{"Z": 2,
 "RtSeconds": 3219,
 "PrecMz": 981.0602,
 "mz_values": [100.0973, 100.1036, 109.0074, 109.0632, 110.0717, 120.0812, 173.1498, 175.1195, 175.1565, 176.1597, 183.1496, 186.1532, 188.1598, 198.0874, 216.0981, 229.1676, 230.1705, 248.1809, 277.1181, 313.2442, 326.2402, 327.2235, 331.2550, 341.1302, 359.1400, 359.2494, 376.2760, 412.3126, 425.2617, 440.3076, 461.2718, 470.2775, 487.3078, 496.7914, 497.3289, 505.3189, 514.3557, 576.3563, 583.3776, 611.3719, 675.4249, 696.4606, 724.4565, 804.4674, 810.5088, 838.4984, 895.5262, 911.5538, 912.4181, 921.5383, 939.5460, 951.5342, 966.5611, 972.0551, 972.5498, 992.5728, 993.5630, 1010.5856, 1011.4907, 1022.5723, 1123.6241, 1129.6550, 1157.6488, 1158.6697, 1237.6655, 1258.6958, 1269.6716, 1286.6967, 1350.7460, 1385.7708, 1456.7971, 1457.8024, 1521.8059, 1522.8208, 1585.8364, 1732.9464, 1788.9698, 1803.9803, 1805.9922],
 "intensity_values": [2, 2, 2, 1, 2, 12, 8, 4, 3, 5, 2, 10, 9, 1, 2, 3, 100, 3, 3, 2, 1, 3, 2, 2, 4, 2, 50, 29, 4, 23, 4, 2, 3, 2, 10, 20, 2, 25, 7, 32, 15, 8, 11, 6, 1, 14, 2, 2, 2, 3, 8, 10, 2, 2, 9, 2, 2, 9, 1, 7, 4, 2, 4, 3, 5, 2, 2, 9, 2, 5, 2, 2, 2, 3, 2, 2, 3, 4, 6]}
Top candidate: [TMT6plex]-PIGNLNTAFEVAEK[TMT6plex] 99%
Molecular formula: C83[13C]8H147N19[15N]2O26; Calculated monoisotopic mass: 1960.1035 Da; Error: +1.2 ppm; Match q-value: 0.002; Source protein: Alpha-actinin-3 (Actn3, O88990); Location: 214-227; Protein's organism: Mus musculus; Observed mass: 1960.106 Da; Residues whose order the peaks leave open: none
Annotated peaks: 120.0812: Imm-F, 198.0874: int(NT-H2O), 216.0981: int(NT), 230.1705: cleaved tag, 277.1181: int(FE), 327.2235: b1, 359.2494: y1-NH3, 376.2760: y1, 412.3126: a2, 440.3076: b2, 487.3078: y2-H2O, 497.3289: b3, 505.3189: y2, 576.3563: y3, 583.3776: a4, 611.3719: b4, 675.4249: y4, 696.4606: a5, 724.4565: b5, 804.4674: y5, 810.5088: a6, 838.4984: b6, 911.5538: a7, 921.5383: b7-H2O, 939.5460: b7, 951.5342: y6, 972.0551: precursor-H2O²⁺, 972.5498: precursor-NH3²⁺, 992.5728: b8-H2O, 993.5630: b8-NH3, 1010.5856: b8, 1022.5723: y7, 1123.6241: y8, 1129.6550: a9, 1157.6488: b9, 1237.6655: y9, 1258.6958: a10, 1269.6716: b10-NH3, 1286.6967: b10, 1350.7460: y10, 1385.7708: b11, 1456.7971: b12, 1457.8024: b12 iso1, 1521.8059: y12, 1522.8208: y12 iso1, 1585.8364: b13

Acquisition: The biological material was derived from Mus musculus. The sample: strain: C57BL/6 background; material: tibialis anterior muscle; health: mixed: healthy and Duchenne muscular dystrophy models; time: 16 weeks of age; multiplexed genotypes: wild type, mdx, mdx52 (3 mice each); fraction: IEF fraction 62. Proteolytic enzyme: trypsin. The measurements used Q Exactive as the mass spectrometer and HCD for fragmentation.